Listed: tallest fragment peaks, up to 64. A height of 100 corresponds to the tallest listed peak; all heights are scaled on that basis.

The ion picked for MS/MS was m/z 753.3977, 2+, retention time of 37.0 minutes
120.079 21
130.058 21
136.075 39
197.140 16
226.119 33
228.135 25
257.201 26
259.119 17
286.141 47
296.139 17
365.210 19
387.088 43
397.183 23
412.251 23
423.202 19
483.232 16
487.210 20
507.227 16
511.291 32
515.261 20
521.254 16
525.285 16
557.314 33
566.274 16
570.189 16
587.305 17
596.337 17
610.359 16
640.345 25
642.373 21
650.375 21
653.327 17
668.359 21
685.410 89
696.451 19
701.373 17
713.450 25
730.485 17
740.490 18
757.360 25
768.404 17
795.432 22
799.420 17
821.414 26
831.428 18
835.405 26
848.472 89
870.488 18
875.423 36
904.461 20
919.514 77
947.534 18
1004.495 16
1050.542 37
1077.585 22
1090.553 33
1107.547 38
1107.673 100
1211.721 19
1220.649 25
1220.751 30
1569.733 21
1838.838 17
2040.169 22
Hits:
1. DGILGMAYPRISVN (confidence 90%)
Modifications: none | Formula: C66H108N18O20S | Precursor mass error: +6.7 ppm | Bonds covered: 6 of 13 | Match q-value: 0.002 | Organism: Homo sapiens | Measured neutral mass: 1504.781 Da | Stretches of unproven order: D1-I3, P9-N14
Annotated peaks: y(6) at 685.410 | y(7) at 848.472 | y(8) at 919.514 | b(3) at 286.141 | imm Y at 136.075 | y(10) at 1107.547 | y(9) at 1050.542 | y(10)-NH3 at 1090.553 | b(8) at 821.414 | b(7)-H2O at 640.345 | y(11) at 1220.649 | y(6)-NH3 at 668.359 | y(7)-NH3 at 831.428 | b(6) at 587.305

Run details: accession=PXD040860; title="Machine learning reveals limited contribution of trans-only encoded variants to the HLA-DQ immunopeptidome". Sample from Homo sapiens. Conditions of this sample: run type: fraction series; strain: IHW09043; material: HLA-homozygous B lymphoblastoid cells; medium: RPMI with 15% fetal bovine serum and sodium pyruvate; extract: HLA-DQ-bound peptides (SPVL3 antibody affinity eluate); fraction: RP-HPLC fraction 24. Note that the peptides were measured with no protease digestion. Run on TripleTOF 5600.